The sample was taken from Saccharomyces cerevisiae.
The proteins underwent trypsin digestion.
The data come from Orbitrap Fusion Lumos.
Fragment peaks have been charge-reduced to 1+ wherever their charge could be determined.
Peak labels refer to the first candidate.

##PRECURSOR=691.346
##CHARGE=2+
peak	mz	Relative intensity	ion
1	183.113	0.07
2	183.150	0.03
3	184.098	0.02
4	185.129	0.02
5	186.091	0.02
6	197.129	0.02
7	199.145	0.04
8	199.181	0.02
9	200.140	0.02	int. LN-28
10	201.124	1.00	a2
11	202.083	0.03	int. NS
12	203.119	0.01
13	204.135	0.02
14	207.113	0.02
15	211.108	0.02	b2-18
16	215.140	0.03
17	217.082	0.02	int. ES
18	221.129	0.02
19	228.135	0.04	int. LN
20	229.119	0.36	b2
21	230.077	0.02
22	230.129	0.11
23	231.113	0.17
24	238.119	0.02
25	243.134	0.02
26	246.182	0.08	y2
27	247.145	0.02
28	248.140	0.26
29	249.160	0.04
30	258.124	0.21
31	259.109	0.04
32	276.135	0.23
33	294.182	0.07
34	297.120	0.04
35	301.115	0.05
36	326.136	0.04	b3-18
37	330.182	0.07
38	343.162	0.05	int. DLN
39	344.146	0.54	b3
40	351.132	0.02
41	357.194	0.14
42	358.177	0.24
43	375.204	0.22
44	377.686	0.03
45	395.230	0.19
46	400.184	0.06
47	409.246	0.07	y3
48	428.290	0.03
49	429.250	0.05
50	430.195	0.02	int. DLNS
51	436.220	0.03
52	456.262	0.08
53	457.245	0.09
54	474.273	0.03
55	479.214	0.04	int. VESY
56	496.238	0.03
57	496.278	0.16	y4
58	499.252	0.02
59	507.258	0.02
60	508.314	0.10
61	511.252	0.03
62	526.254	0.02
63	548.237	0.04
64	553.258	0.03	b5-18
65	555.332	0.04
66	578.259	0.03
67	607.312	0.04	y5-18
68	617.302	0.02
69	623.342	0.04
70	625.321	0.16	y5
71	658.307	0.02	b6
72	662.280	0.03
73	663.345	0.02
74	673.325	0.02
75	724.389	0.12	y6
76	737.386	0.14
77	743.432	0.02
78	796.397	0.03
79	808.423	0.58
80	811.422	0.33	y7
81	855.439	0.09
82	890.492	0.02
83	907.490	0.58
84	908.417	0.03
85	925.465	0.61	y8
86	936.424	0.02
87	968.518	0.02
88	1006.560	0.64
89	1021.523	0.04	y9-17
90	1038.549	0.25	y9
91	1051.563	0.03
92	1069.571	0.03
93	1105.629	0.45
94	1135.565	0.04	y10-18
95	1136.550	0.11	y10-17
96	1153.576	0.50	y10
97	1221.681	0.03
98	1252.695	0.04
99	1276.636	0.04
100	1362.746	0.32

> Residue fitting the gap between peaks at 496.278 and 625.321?
A difference of 129.043 is observed; it matches glutamate (E), residue mass 129.043.

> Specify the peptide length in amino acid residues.
It contains 12 residues.

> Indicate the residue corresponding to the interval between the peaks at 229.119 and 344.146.
A residue mass of 115.027, that of aspartate (D), matches the observed gap of 115.027.

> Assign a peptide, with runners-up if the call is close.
{"DLDLNSVESYVK": 0.99}

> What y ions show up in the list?
y2, y3, y4, y5, y6, y7, y8, y9 and y10.

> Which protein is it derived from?
Sulfite reductase [NADPH] flavoprotein component (MET10, P39692), residues 473 to 484.

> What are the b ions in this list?
b2, b3 and b6.

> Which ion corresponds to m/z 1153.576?
At m/z 1153.576: y10, corresponding to the last 10 residues (DLNSVESYVK), charge 1+.